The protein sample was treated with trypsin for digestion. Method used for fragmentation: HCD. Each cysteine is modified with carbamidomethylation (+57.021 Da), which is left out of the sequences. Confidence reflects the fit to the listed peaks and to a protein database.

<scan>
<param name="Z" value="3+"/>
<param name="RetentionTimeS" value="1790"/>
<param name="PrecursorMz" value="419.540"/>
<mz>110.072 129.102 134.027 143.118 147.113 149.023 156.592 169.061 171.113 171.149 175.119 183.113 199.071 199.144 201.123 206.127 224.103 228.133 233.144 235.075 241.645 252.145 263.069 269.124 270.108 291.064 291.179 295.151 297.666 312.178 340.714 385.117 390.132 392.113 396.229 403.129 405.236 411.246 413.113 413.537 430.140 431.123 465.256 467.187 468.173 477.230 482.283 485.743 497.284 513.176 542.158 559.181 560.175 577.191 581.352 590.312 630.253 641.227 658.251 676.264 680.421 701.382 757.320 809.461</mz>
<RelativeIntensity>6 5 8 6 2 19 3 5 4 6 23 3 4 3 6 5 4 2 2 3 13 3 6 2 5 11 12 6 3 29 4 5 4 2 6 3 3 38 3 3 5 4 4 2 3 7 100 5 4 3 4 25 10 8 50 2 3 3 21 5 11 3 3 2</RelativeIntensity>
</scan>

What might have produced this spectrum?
{"Q(deam)GTCEVVAVHR": "99%"}

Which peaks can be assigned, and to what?
110.07 is Imm-H; 143.12 is internal VA-CO; 156.59 is y2 2+; 169.06 is b2-H2O; 171.11 is internal VA; 171.15 is internal VV-CO; 175.12 is y1; 199.14 is internal VV; 206.13 is y3 2+; 241.65 is y4 2+; 270.11 is b3-H2O; 291.18 is y5 2+; 295.15 is y2-NH3; 312.18 is y2; 340.71 is y6 2+; 396.23 is y7-H2O 2+; 405.24 is y7 2+; 411.25 is y3; 413.54 is parent-H2O 3+; 430.14 is b4-H2O; 431.12 is b4-NH3; 465.26 is y4-NH3; 482.28 is y4; 559.18 is b5-H2O; 577.19 is b5; 581.35 is y5; 658.25 is b6-H2O; 676.26 is b6; 680.42 is y6; 757.32 is b7-H2O; 809.46 is y7

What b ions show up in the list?
b5 and b6.

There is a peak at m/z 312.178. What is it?
The signal at m/z 312.178 corresponds to y2, namely the last 2 residues (HR), charge 1+.